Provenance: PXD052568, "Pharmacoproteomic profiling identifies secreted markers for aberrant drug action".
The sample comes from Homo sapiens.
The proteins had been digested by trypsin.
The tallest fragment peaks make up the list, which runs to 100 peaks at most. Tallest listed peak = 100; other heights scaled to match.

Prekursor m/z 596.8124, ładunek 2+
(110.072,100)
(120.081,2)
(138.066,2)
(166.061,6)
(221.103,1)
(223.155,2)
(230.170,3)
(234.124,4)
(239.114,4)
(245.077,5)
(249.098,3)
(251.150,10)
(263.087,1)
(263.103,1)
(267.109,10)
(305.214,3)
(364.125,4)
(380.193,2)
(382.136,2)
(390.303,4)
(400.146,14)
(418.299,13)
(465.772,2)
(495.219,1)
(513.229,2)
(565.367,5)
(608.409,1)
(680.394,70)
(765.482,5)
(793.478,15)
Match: [TMTpro]-LFN[Deamidated]IHED (prob. 99%)
Calculated mass: 1191.6096 Da; Bond coverage: 5 of 6; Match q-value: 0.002; Protein: Apoptosis-inducing factor 1, mitochondrial (AIFM1, O95831); Position in protein: 607-613; Neutral mass: 1191.610 Da; Order not shown by the fragments: E6-D7
Explained peaks: immonium H 110.07; immonium F 120.08; internal IH-28 223.16; internal HE-28 239.11; y2-18 245.08; internal HE-18 249.10; internal IH 251.15; y2 263.09; internal FN[Deamidated] 263.10; internal HE 267.11; intact tag 305.21; internal IHE 380.19; y3-18 382.14; a1 390.30; y3 400.15; b1 418.30; b5^2 465.77; y4-18 495.22; y4 513.23; b2 565.37; b3 680.39; a4 765.48; b4 793.48